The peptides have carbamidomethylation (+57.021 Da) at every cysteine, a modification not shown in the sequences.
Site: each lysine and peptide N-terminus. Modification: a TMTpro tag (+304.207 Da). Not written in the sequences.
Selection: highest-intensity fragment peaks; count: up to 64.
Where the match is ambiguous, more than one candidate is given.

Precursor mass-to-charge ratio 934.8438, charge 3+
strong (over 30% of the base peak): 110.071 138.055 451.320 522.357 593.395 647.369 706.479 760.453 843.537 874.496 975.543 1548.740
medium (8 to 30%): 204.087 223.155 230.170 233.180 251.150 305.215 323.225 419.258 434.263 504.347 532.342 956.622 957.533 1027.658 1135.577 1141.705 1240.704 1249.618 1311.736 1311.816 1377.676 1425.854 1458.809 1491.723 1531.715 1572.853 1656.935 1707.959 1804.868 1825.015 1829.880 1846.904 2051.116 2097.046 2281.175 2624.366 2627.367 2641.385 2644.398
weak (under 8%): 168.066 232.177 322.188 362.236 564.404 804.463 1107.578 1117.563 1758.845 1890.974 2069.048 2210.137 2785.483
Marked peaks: y(3) = 593.40; y(5) = 843.54; b(4) = 647.37; y(4) = 706.48; y(1) = 451.32; b(5) = 760.45; Imm-H = 110.07; b(6) = 874.50; y(2) = 522.36; b(12) = 1548.74; b(7) = 975.54; b(10) = 1377.68; b(15) = 1846.90; whole tag = 305.22; b(8) = 1135.58; b(12)-NH3 = 1531.72; b(9) = 1249.62; b(3) = 532.34; y(6) = 956.62; internal LH = 251.15; b(15)-NH3 = 1829.88; y(8) = 1141.71; b(11) = 1491.72; b(17) = 2097.05; b(2) = 419.26; internal LH-CO = 223.16; y(7) = 1027.66; b(7)-H2O = 957.53; y(10) = 1311.82; y(11) = 1425.85; a(3) = 504.35; b(19) = 2281.18; a(8) = 1107.58; internal ALH = 322.19; b(1) = 362.24; b(18) = 2210.14; b(8)-H2O = 1117.56; a(17) = 2069.05; b(14)-NH3 = 1758.85
First choice: GGIDINTCNQNGLNALHLAAK (99%)
Elemental formula: C107[13C]14H202N32[15N]4O37S
Calculated mass: 2801.5103 Da
Matched intensity: 75%
Bond coverage: 20 of 20
Neutral mass: 2801.510 Da
Order not shown by the fragments: none

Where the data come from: Organism: Rattus norvegicus. Conditions of this sample: material: hippocampus; time: aged (70 weeks old at start); tmt mix: ethanol gavage and water gavage rats; fraction: 9. The peptides result from digestion with trypsin. What were the spectra measured on? Q Exactive HF.